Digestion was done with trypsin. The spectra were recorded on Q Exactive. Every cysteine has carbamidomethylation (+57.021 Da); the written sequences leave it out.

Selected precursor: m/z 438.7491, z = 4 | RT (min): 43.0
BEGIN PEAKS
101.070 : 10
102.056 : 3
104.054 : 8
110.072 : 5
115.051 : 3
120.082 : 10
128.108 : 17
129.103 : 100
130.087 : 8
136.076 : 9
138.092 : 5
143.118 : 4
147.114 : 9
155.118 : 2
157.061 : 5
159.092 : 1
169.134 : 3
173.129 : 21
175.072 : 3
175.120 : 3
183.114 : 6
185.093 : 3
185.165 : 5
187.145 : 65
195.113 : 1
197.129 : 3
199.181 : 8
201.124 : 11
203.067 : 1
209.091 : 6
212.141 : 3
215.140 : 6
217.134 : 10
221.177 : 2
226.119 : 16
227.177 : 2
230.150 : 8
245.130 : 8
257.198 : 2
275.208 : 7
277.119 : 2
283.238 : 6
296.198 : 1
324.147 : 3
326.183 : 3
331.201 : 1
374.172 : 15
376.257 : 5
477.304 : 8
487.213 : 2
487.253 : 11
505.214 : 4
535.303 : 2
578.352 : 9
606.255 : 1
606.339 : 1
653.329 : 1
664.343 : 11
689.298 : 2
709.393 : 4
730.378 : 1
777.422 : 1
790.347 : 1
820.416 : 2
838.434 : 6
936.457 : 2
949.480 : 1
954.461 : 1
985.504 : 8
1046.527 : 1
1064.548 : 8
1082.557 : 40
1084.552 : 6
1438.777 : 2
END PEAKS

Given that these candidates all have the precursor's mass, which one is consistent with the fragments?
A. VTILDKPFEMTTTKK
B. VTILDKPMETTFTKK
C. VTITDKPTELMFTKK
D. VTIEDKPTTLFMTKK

Choice A, VTILDKPFEMTTTKK.

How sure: 99%
Fragment ions: 147.114 = y1, 275.208 = y2, 376.257 = y3, 477.304 = y4, 578.352 = y5, 709.393 = y6, 838.434 = y7, 985.504 = y8, 1082.557 = y9, 1438.777 = y12, 201.124 = b2, 129.103 = y1-H2O, 130.087 = y1-NH3, 257.198 = y2-H2O, 230.150 = y4-H2O++, 1064.548 = y9-H2O, 183.114 = b2-H2O, 296.198 = b3-H2O, 730.378 = b13-H2O++, 173.129 = a2, 331.201 = internal-TTK, 374.172 = internal-PFE, 505.214 = internal-PFEM, 102.056 = immonium E, 104.054 = immonium M, 120.082 = immonium F